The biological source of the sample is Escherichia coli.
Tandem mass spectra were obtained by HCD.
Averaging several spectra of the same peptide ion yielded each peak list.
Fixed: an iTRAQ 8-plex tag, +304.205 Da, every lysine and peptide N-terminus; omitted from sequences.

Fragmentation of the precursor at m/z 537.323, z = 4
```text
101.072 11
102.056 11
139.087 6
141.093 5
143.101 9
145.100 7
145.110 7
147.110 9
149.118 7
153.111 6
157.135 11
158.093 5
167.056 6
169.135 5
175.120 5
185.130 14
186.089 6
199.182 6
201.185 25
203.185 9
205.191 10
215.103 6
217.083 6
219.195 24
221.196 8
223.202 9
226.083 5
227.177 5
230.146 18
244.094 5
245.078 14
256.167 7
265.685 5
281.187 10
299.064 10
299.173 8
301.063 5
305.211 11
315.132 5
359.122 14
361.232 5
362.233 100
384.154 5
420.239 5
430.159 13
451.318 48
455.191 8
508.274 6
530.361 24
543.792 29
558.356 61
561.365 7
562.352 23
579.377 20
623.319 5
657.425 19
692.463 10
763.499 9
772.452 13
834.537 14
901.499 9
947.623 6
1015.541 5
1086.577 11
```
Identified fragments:
mz,ion
451.318,y1 +K
579.377,y2 +Q
692.463,y3 +L
763.499,y4 +A
834.537,y5 +A
947.623,y6 +I
362.233,b1 +G
558.356,b3 +PV
657.425,b4 +V
772.452,b5 +D
901.499,b6 +E
1015.541,b7 +N
1086.577,b8 +A
561.365,y2-H2O
562.352,y2-NH3
530.361,a3
157.135,int AL-CO
158.093,int NA-CO
185.130,int AL
186.089,int NA
199.182,int LI-CO
215.103,int VD
217.083,int DE-CO
226.083,int EN-H2O
227.177,int LI
244.094,int EN
245.078,int DE
256.167,int IAA
299.173,int NAL
315.132,int ENA
359.122,int DEN
430.159,int DENA
101.072,imm Q
102.056,imm E
305.211,tag ion
Matches:
* GPVVDENALIAALQK (firm, 99%)
Calculated mass: 2145.2619 Da
Matched intensity: 67%
Protein match: Glyoxylate/hydroxypyruvate reductase B (ghrB, P37666)
Location: 238-252